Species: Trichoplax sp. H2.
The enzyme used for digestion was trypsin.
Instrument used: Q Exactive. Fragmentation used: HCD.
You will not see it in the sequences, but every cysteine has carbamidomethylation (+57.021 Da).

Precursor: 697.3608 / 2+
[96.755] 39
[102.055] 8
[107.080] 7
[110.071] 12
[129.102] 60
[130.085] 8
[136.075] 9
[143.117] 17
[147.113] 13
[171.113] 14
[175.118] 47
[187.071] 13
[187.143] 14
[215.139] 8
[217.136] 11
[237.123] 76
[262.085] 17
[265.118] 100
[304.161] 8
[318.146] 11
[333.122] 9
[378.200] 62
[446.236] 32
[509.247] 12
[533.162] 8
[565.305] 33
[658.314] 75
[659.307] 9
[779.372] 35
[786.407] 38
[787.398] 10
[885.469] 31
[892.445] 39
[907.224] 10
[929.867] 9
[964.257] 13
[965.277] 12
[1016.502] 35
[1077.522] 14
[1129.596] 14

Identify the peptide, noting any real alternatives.
TYIMVKPDGVDR
Assignment confidence: 0.99
Other contenders: none close

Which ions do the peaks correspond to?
{"265.12": "b2", "237.12": "a2", "658.31": "y6", "378.20": "b3", "175.12": "y1", "786.41": "y7", "1016.50": "y9", "565.31": "y10²⁺", "446.24": "y4", "885.47": "y8", "1129.60": "y10", "509.25": "b4", "136.08": "immonium Y"}

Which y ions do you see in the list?
y1, y4, y6, y7, y8, y9 and y10.